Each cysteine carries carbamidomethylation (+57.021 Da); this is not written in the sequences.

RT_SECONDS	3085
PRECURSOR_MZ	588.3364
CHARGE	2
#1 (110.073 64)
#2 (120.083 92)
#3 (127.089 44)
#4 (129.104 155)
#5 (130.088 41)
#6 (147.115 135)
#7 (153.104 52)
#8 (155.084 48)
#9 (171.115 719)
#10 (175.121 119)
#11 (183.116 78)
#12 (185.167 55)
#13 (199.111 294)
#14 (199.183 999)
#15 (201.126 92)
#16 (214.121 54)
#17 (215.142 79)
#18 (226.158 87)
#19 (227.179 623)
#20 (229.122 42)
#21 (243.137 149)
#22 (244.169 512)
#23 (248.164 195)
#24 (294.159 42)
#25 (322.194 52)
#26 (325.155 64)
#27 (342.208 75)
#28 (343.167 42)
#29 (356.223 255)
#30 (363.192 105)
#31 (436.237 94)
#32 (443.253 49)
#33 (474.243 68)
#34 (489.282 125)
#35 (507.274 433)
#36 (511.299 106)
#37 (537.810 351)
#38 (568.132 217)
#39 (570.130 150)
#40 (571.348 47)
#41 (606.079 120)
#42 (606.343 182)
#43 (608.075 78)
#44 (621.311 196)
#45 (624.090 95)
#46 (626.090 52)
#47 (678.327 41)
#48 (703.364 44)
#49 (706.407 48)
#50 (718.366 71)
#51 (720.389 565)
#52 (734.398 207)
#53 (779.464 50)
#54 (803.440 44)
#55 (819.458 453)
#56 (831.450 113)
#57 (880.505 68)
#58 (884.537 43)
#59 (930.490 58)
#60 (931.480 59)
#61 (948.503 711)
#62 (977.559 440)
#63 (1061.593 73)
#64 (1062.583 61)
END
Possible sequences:
1. TPPTFQFIPK (confident, 99%)
Theoretical neutral mass: 1174.6386 Da
Intensity explained: 33%
Bond coverage: 5 of 9
Protein match: DUF72 domain-containing protein (CKN69_04605, A0A2R8A3K3)
Neutral mass: 1174.658 Da
Fragment annotation:
171.12,a2
244.17,y2
977.56,y8
537.81,y9^2+
199.11,b2
734.40,int. PTFQFI
621.31,int. PTFQF
129.10,y1-H2O
147.12,y1
489.28,y8^2+
120.08,imm. F
226.16,y2-H2O
718.37,int. PPTFQF
880.51,y7
474.24,int. PTFQ
130.09,y1-NH3

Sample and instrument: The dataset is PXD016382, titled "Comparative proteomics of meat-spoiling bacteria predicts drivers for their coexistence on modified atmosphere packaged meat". Conditions of this sample: material: bacterial cells; medium: meat simulation medium; time: exponential growth phase. The peptides result from digestion with trypsin. Instrument used: Q Exactive HF-X. Fragmentation used: HCD.